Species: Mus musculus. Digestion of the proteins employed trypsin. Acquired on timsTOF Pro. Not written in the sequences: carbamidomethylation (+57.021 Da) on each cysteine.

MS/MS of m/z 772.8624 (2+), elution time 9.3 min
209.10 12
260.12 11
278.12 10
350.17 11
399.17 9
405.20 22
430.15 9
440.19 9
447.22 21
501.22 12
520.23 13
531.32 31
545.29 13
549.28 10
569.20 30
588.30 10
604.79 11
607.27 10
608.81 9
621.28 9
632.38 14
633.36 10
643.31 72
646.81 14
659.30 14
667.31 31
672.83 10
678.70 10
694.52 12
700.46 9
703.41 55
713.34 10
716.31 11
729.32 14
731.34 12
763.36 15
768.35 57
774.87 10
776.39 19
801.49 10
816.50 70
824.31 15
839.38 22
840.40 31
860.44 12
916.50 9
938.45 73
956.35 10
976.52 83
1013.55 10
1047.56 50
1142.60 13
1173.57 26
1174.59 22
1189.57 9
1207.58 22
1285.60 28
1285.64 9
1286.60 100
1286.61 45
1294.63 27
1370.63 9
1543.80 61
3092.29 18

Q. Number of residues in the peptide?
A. It has 14 residues.

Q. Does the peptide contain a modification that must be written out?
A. No, nothing to report.

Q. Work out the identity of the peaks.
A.
531.32: y5
632.38: y6
703.41: y7
816.50: y8
976.52: y9
1047.56: y10
1207.58: y11
1294.63: y12
569.20: b5
1370.63: b13
1189.57: y11-H2O
824.31: b7-H2O

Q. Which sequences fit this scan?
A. SYSCACLATGSVLR
Estimated confidence: almost certain, 99%
Next best: n/a